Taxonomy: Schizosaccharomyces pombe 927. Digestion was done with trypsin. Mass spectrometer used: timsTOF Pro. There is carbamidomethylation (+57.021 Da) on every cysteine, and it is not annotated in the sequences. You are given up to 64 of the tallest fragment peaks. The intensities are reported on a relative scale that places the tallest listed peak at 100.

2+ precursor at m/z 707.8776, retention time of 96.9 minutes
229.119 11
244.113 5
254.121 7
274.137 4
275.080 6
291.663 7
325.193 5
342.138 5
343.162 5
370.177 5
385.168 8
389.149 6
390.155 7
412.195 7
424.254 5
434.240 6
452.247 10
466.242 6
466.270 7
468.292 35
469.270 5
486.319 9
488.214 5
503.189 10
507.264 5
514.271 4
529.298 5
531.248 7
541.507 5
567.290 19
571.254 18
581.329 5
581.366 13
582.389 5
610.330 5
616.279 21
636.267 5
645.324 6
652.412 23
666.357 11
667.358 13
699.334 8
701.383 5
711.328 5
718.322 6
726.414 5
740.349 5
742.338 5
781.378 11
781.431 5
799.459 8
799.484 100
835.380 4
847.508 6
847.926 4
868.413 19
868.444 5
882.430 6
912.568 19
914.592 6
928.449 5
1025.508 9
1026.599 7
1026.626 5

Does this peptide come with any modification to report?
Nope.

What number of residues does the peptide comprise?
A total of 12 residues.

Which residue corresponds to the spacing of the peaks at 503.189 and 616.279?
Subtraction gives 113.090, which matches the residue mass of leucine or isoleucine (L/I) (113.084).

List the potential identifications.
1) DLCNIFALPVPR - 99%

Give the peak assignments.
m/z 799.484: y7
m/z 468.292: y4
m/z 652.412: y6
m/z 616.279: b5
m/z 912.568: y8
m/z 581.366: y5
m/z 229.119: b2
m/z 503.189: b4
m/z 1026.599: y9
m/z 275.080: internal-CN
m/z 389.149: b3

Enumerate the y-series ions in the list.
y4, y5, y6, y7, y8 and y9.